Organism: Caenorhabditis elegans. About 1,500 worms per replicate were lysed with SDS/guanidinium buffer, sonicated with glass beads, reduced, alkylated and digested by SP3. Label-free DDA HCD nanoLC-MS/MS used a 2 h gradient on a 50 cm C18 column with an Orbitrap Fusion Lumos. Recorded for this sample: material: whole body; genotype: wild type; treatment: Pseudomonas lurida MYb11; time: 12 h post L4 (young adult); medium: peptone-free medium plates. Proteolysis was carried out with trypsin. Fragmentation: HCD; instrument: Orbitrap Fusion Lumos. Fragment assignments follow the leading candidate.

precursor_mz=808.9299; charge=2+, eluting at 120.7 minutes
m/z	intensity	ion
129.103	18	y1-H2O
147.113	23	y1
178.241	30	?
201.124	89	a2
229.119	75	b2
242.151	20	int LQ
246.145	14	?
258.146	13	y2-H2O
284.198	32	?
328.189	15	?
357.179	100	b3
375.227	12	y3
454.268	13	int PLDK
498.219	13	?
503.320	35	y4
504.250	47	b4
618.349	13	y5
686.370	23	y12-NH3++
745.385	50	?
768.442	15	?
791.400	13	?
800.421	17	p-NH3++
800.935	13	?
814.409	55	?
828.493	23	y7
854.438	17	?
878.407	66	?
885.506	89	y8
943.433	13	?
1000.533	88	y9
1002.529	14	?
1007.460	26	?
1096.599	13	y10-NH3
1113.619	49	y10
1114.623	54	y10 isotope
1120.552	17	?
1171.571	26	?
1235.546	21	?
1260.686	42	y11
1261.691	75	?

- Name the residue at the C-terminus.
  Lysine (K).

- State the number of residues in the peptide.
  The peptide has 14 residues.

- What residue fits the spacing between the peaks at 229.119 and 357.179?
  Observed 128.060, residue mass 128.059, matched to glutamine (Q).

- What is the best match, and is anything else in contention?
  {"DLQFIDGPLDKVEK": 0.99}

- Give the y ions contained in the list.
  y1, y3, y4, y5, y7, y8, y9, y10 and y11.